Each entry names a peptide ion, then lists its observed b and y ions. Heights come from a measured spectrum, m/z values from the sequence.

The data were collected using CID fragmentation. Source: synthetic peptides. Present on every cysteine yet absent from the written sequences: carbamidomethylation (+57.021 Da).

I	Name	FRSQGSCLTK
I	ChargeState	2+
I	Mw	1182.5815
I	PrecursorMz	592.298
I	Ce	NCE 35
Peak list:
248.160,34.0[y2]  288.648,3.0[b5++]  304.177,13.0[b2]
332.164,5.0[b6++]  361.245,12.0[y3]  391.209,9.0[b3]
397.197,2.0[y7++]  412.179,7.0[b7++]  440.713,4.0[y8++]
468.721,4.0[b8++]  519.267,45.0[b4]  521.275,11.0[y4]
576.289,10.0[b5]  608.307,6.0[y5]  663.321,22.0[b6]
665.329,16.0[y6]  793.387,6.0[y7]  823.352,38.0[b7]
880.419,48.0[y8]  936.436,100.0[b8]  1037.483,77.0[b9]

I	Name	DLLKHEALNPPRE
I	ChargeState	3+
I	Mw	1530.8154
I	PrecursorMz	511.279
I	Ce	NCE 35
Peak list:
201.111,19.0[y3++]  229.118,12.0[b2]  249.637,16.0[y4++]
304.162,2.0[y2]  306.659,5.0[y5++]  342.202,3.0[b3]
363.201,2.0[y6++]  368.703,6.0[b6++]  401.214,14.0[y3]
404.222,23.0[b7++]  460.764,25.0[b8++]  463.241,2.0[y8++]
498.267,100.0[y4]  517.785,4.0[b9++]  531.770,6.0[y9++]
566.311,6.0[b10++]  595.817,14.0[y10++]  607.356,1.0[b5]
612.310,43.0[y5]  614.838,2.0[b11++]  652.359,30.0[y11++]
692.888,8.0[b12++]  725.394,9.0[y6]  736.399,3.0[b6]
796.431,2.0[y7]  807.436,10.0[b7]  920.520,6.0[b8]
1034.563,3.0[b9]

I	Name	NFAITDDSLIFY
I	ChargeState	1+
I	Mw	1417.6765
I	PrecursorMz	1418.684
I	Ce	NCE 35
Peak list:
662.314,2.0[b6]  777.341,6.0[b7]  864.373,7.0[b8]
872.404,2.0[y7]  973.451,3.0[y8]  977.457,37.0[b9]
1086.535,3.0[y9]  1090.542,100.0[b10]  1157.573,1.0[y10]
1237.610,73.0[b11]

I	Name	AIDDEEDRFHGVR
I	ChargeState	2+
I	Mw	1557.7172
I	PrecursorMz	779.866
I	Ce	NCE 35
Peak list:
331.209,5.0[y3]  386.222,27.0[y6++]  415.182,1.0[b4]
443.736,10.0[y7++]  468.268,8.0[y4]  508.257,12.0[y8++]
544.225,2.0[b5]  546.236,1.0[b9++]  572.778,40.0[y9++]
614.765,1.0[b10++]  615.336,20.0[y5]  630.292,100.0[y10++]
643.276,10.0[b11++]  673.268,3.0[b6]  687.805,9.0[y11++]
692.810,7.0[b12++]  744.347,5.0[y12++]  771.437,63.0[y6]
788.294,2.0[b7]  886.464,2.0[y7]  944.396,5.0[b8]
1091.464,3.0[b9]  1228.523,4.0[b10]  1285.544,2.0[b11]
1384.613,10.0[b12]

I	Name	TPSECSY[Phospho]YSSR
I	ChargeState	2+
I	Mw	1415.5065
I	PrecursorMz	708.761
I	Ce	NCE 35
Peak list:
199.108,1.0[b2]  262.151,6.0[y2]  286.140,4.0[b3]
349.183,14.0[y3]  415.182,11.0[b4]  421.658,1.0[y6++]
501.673,38.0[y7++]  512.246,31.0[y4]  566.194,4.0[y8++]
575.213,5.0[b5]  609.710,27.0[y9++]  658.237,100.0[y10++]
662.245,6.0[b6]  755.276,24.0[y5]  842.308,59.0[y6]
905.275,5.0[b7]  1002.339,54.0[y7]  1068.338,4.0[b8]
1131.381,14.0[y8]  1155.370,2.0[b9]  1218.413,37.0[y9]
1242.402,1.0[b10]

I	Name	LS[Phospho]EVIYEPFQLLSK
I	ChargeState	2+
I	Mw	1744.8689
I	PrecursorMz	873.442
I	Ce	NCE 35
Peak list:
347.229,3.0[y3]  460.313,6.0[y4]  481.271,2.0[y8++]
509.201,11.0[b4]  588.372,3.0[y5]  622.285,4.0[b5]
668.879,1.0[y11++]  735.440,3.0[y6]  785.348,5.0[b6]
816.900,53.0[y13++]  832.493,77.0[y7]  914.391,5.0[b7]
961.535,65.0[y8]  1124.599,100.0[y9]  1237.683,42.0[y10]
1286.570,2.0[b10]  1336.751,4.0[y11]  1399.655,2.0[b11]
1512.739,2.0[b12]

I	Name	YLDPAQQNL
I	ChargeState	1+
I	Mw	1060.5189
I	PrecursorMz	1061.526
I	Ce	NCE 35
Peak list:
374.203,2.0[y3]  502.262,7.0[y4]  560.271,2.0[b5]
573.299,3.0[y5]  670.352,100.0[y6]  688.330,34.0[b6]
785.379,35.0[y7]  816.389,58.0[b7]  930.432,38.0[b8]

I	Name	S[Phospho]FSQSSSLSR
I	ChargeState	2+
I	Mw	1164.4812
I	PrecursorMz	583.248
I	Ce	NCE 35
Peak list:
175.119,11.0[y1]  262.151,47.0[y2]  275.153,2.0[y5++]
315.074,29.0[b2]  375.235,21.0[y3]  382.698,3.0[y7++]
402.106,19.0[b3]  426.215,7.0[y8++]  462.267,43.0[y4]
499.749,6.0[y9++]  530.165,43.0[b4]  549.299,35.0[y5]
617.197,23.0[b5]  636.331,100.0[y6]  704.229,7.0[b6]
764.390,37.0[y7]  791.261,7.0[b7]  851.422,55.0[y8]
904.345,26.0[b8]  991.377,7.0[b9]